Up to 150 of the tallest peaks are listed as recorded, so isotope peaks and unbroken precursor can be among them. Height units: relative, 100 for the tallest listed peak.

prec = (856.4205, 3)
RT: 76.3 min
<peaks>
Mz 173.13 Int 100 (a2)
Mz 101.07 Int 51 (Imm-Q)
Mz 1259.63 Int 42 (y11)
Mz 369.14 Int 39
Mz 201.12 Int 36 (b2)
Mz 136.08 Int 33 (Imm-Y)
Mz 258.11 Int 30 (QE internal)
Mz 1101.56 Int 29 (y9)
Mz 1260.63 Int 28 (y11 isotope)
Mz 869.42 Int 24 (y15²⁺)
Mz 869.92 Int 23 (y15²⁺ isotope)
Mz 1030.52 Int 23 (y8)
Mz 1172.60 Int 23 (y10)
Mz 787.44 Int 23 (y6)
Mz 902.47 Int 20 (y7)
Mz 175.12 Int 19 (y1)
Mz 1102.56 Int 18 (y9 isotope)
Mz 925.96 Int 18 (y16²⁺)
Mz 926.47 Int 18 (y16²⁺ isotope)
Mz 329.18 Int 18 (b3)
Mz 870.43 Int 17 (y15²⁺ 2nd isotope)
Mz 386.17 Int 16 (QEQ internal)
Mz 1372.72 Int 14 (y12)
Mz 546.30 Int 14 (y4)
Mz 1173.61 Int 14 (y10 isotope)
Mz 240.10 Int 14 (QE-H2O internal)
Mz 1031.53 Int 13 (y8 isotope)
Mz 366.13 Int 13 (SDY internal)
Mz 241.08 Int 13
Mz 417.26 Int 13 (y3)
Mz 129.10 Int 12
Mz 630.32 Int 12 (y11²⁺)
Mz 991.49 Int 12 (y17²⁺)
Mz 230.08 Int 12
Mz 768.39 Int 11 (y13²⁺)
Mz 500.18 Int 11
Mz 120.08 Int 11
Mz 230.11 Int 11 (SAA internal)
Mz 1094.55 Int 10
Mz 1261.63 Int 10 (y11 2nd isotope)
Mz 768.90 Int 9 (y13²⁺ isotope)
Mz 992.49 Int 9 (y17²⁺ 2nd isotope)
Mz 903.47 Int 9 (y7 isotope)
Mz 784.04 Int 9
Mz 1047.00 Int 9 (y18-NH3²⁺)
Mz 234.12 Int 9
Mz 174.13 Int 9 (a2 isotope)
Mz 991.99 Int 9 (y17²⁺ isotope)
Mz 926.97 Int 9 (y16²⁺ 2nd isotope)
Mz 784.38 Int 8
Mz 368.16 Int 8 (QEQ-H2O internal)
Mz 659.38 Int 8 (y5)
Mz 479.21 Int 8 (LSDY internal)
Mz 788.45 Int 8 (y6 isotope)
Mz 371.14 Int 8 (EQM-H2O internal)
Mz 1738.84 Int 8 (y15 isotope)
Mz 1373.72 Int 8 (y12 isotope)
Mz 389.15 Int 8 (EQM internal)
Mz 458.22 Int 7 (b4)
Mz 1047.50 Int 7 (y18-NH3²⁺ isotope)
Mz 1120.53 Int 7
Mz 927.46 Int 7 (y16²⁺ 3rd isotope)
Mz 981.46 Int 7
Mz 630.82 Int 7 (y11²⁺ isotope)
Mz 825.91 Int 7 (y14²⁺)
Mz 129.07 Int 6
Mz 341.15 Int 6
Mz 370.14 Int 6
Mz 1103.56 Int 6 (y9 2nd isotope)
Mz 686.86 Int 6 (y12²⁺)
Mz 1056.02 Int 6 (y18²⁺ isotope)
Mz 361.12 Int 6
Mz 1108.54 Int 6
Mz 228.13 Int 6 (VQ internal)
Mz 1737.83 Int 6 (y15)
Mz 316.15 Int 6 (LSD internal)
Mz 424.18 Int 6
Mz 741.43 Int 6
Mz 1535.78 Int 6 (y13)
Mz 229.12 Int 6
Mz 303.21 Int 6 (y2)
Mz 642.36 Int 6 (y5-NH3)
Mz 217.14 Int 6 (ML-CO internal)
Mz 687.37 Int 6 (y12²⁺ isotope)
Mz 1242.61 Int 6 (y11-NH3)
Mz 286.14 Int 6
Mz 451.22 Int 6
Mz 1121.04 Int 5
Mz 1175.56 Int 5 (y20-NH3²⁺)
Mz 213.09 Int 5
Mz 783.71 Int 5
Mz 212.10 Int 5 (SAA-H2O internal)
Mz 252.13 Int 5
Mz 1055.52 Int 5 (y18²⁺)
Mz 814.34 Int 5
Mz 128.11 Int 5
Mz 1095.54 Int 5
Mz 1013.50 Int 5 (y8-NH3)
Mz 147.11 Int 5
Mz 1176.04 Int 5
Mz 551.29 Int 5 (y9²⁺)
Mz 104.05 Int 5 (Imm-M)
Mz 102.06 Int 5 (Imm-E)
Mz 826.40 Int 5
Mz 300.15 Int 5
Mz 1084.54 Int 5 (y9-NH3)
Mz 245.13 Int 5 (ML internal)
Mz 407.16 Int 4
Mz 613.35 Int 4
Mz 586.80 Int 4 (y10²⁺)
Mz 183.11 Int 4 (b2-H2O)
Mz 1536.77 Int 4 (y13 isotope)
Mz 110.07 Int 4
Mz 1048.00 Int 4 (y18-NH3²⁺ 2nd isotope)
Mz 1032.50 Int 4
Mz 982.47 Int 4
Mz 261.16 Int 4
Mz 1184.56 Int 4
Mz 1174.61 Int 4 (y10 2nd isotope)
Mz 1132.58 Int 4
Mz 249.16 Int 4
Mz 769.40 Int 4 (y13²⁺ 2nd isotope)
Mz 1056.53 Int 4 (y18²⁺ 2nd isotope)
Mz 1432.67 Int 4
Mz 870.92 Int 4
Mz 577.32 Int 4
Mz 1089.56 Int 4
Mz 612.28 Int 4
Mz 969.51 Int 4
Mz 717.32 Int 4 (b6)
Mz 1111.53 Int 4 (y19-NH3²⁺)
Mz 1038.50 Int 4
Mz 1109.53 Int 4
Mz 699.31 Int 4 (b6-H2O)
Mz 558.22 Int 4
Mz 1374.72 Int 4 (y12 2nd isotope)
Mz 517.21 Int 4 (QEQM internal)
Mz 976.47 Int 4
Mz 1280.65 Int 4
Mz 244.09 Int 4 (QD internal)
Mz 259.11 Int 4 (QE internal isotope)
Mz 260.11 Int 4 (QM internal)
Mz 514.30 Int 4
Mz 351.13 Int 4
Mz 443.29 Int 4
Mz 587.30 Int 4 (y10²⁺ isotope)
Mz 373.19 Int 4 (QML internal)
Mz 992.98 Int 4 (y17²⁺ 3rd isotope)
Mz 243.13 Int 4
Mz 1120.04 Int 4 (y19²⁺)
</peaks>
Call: TVQEQMLSDYLSAAQDQLENKR
Certainty: very strong
Modified residues: none
Theoretical neutral mass: 2566.2333 Da
Precursor mass error: +2.5 ppm
Explained intensity: 76%
Cleavages seen: 20 of 21
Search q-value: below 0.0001
Source protein: Protein kibra (kibra, Q9VFG8)
Residues the ladder does not order: T1-V2

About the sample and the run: Species: Drosophila melanogaster. Protease used: trypsin. MS instrument: Q Exactive | fragmentation: HCD.